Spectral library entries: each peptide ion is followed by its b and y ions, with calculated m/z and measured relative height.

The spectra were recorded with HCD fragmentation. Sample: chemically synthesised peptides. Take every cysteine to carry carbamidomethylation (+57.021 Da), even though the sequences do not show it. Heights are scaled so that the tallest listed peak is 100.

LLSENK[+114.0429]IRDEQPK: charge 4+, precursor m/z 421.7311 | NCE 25
147.113; 3 <y(1)>
227.175; 22 <b(2)>
244.166; 20 <y(2)>
314.207; 2 <b(3)>
372.224; 2 <y(3)>
376.544; 3 <y(8)(3+)>
386.701; 22 <y(6)(2+)>
414.558; 3 <y(9)(3+)>
443.250; 71 <b(4)>
457.572; 1 <y(10)(3+)>
486.583; 88 <y(11)(3+)>
501.267; 9 <y(4)>
513.271; 1 <b(12)(3+)>
524.278; 58 <y(12)(3+)>
557.293; 1 <b(5)>
564.312; 23 <y(8)(2+)>
616.294; 3 <y(5)>
621.333; 100 <y(9)(2+)>
685.855; 50 <y(10)(2+)>
729.371; 80 <y(11)(2+)>
885.479; 1 <y(7)>

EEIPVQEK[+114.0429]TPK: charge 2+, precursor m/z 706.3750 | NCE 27
244.166; 6 <y(2)>
259.092; 49 <b(2)>
345.213; 3 <y(3)>
372.177; 8 <b(3)>
520.790; 100 <y(8)(2+)>
577.332; 20 <y(9)(2+)>
587.351; 5 <y(4)>
696.356; 3 <b(6)>
716.394; 7 <y(5)>
844.452; 16 <y(6)>
943.521; 6 <y(7)>
1040.573; 93 <y(8)>
1153.658; 4 <y(9)>

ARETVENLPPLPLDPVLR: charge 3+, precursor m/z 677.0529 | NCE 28
175.119; 2 <y(1)>
400.698; 5 <b(7)(2+)>
405.248; 14 <y(7)(2+)>
457.241; 6 <b(8)(2+)>
484.324; 18 <y(4)>
505.767; 5 <b(9)(2+)>
510.316; 2 <y(9)(2+)>
554.293; 5 <b(10)(2+)>
557.304; 3 <b(5)>
558.842; 100 <y(10)(2+)>
599.351; 4 <y(5)>
686.347; 3 <b(6)>
712.435; 2 <y(6)>
800.390; 24 <b(7)>
809.488; 33 <y(7)>
913.474; 54 <b(8)>
922.572; 3 <y(8)>
1019.625; 23 <y(9)>
1116.678; 16 <y(10)>
1220.663; 5 <b(11)>

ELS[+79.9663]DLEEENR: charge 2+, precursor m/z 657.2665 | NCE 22
175.119; 11 <y(1)>
243.134; 18 <b(2)>
289.162; 26 <y(2)>
418.204; 35 <y(3)>
525.159; 6 <b(4)>
547.247; 81 <y(4)>
676.290; 100 <y(5)>
767.286; 4 <b(6)>
789.374; 28 <y(6)>
904.401; 14 <y(7)>
1071.399; 39 <y(8)>

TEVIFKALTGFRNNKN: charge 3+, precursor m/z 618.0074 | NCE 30
133.061; 16 <y(1)>
231.098; 100 <b(2)>
261.156; 4 <y(2)>
330.166; 42 <b(3)>
443.250; 5 <b(4)>
567.804; 17 <y(10)(2+)>
631.852; 23 <y(11)(2+)>
705.386; 60 <y(12)(2+)>
761.928; 62 <y(13)(2+)>
811.462; 65 <y(14)(2+)>
849.433; 9 <y(7)>
860.481; 17 <b(15)(2+)>
875.984; 7 <y(15)(2+)>
950.480; 6 <y(8)>
1134.601; 10 <y(10)>

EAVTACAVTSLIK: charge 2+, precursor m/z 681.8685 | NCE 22
147.113; 19 <y(1)>
201.087; 48 <b(2)>
260.197; 11 <y(2)>
300.155; 38 <b(3)>
373.281; 5 <y(3)>
401.203; 17 <b(4)>
446.252; 8 <y(8)(2+)>
460.313; 17 <y(4)>
472.240; 16 <b(5)>
481.771; 5 <y(9)(2+)>
532.294; 34 <y(10)(2+)>
561.361; 29 <y(5)>
581.829; 47 <y(11)(2+)>
617.347; 2 <y(12)(2+)>
632.271; 5 <b(6)>
660.429; 23 <y(6)>
703.308; 6 <b(7)>
731.466; 35 <y(7)>
802.376; 5 <b(8)>
891.497; 98 <y(8)>
903.424; 3 <b(9)>
962.534; 63 <y(9)>
1063.582; 100 <y(10)>
1103.540; 1 <b(11)>
1162.650; 13 <y(11)>
1216.624; 5 <b(12)>